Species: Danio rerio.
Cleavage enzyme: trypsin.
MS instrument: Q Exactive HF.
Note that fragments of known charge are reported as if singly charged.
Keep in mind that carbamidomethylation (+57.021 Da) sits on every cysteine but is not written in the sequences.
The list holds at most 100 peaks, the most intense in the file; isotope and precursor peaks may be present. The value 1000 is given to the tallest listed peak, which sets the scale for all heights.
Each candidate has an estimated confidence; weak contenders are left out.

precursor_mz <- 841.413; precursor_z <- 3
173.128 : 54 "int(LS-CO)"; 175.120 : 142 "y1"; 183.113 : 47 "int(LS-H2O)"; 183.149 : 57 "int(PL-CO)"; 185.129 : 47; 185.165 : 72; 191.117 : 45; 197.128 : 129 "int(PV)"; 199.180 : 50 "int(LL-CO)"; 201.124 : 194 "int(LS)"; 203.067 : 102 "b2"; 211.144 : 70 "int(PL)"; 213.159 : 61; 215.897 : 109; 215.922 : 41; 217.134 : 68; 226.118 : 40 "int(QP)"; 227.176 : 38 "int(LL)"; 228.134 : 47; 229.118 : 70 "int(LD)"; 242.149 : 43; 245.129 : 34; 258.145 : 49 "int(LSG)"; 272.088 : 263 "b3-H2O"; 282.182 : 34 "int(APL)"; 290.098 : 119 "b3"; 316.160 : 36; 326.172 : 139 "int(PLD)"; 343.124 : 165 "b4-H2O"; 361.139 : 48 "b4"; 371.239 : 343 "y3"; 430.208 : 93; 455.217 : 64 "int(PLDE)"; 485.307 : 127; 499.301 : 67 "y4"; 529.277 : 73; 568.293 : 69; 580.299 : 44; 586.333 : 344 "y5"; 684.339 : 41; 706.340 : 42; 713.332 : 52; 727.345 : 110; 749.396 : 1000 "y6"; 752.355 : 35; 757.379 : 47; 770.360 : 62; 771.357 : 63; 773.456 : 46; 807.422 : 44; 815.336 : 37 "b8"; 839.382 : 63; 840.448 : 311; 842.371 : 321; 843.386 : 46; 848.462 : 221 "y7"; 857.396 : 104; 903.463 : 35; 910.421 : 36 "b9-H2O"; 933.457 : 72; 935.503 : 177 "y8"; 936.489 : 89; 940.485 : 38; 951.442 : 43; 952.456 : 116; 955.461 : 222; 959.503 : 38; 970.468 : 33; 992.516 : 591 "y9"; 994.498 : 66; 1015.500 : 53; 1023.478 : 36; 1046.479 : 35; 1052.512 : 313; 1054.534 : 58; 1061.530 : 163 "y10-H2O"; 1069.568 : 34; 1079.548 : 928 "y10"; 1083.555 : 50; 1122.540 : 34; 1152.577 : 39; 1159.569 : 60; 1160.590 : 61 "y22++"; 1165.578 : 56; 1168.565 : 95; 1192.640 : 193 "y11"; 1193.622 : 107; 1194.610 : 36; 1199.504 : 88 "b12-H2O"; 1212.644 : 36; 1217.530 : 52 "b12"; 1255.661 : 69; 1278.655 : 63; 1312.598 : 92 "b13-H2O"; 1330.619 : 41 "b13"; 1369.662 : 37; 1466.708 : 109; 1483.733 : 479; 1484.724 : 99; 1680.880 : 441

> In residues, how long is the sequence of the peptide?
24 amino acid residues.

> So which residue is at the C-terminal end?
R, arginine.

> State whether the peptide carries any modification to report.
No reportable modification.

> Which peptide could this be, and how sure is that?
- SDSAPLDELSDSLLSGSVYSQPVR	0.99